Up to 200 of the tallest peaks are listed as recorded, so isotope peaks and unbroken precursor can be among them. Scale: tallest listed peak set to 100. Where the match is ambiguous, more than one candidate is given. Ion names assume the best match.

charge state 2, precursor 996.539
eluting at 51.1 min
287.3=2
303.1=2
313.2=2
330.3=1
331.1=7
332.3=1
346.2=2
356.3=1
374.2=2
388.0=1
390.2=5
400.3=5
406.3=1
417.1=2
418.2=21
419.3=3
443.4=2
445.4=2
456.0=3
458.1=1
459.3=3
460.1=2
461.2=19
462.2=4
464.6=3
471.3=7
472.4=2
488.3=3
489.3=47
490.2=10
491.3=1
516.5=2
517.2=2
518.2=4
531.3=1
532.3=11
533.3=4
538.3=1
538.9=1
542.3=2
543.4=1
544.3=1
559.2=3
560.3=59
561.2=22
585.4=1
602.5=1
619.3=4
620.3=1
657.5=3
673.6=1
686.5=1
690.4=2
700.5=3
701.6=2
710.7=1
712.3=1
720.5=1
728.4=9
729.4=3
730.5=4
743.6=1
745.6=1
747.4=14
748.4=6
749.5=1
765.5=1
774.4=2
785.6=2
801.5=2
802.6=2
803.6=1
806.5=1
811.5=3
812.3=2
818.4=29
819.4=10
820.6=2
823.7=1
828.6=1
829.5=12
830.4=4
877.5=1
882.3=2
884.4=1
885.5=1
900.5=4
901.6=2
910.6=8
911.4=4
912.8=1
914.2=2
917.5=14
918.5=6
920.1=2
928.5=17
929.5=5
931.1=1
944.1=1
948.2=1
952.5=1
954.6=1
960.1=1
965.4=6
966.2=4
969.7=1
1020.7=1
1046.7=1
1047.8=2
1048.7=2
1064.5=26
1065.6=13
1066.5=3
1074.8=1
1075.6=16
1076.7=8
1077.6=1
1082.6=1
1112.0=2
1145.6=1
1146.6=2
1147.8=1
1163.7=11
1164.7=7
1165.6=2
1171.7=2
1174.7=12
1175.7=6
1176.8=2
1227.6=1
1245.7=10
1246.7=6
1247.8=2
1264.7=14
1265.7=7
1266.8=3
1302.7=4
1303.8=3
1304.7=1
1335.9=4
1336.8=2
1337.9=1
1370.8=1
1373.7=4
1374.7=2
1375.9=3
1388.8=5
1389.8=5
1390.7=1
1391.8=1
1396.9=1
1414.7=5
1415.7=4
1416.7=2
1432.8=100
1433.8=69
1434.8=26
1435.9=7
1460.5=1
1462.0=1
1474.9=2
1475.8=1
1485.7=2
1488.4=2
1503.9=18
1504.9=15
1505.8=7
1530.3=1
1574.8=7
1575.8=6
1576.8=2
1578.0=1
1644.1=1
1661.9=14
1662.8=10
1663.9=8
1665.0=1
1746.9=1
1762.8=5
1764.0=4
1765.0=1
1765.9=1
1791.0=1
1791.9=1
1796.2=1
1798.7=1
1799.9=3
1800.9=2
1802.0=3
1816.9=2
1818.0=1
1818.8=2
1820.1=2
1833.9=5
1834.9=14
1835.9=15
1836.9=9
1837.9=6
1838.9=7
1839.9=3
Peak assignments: 1432.8 y15, 1433.8 y15 isotope, 560.3 b4, 489.3 b3, 818.4 y9, 1064.5 y11, 561.2 b4 isotope, 418.2 b2, 461.2 y4, 1503.9 y16, 928.5 b8, 1075.6 b9, 1504.9 y16 isotope, 917.5 y10, 1661.9 y18, 1264.7 y13, 747.4 y8, 1065.6 y11 isotope, 1174.7 b10, 829.5 b7, 532.3 a4, 1163.7 y12, 1662.8 y18 isotope, 490.2 b3 isotope, 819.4 y9 isotope, 1245.7 b11, 728.4 b6, 1076.7 b9 isotope, 910.6 b8-H2O, 1265.7 y13 isotope, 471.3 b3-H2O, 331.1 b1, 1164.7 y12 isotope, 1574.8 y17, 1175.7 b10 isotope, 1575.8 y17 isotope, 748.4 y8 isotope, 918.5 y10 isotope, 400.3 b2-H2O, 390.2 a2, 1414.7 y15-H2O, 929.5 b8 isotope, 830.4 b7 isotope, 619.3 y6, 1302.7 b12, 462.2 y4 isotope, 1373.7 b13, 911.4 b8-H2O isotope, 518.2 y5, 1303.8 b12 isotope, 700.5 a6, 657.5 b5, 811.5 b7-H2O, 459.3 y10++, 419.3 b2 isotope, 1799.9 b18-H2O, 472.4 b3-H2O isotope, 303.1 a1, 690.4 y7, 812.3 b7-H2O isotope, 1374.7 b13 isotope, 1800.9 b18-H2O isotope, 620.3 y6 isotope
Possible sequences:
1. (+229.16)-TSAAPATVFVAGATGQTGR [0.99]
Modified residues: a TMT 6/10/11-plex tag on the N-terminus; Molecular formula: C83[13C]4H143N24[15N]O28; Theoretical neutral mass: 1991.0639 Da; Measured neutral mass: 1991.063 Da

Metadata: The biological source of the sample is Pelagomonas calceolata. Digestion enzyme: trypsin. Instrument: LTQ Orbitrap Velos (fragmentation by CID). Fragments were measured at unit resolution, so match them within 0.5 m/z.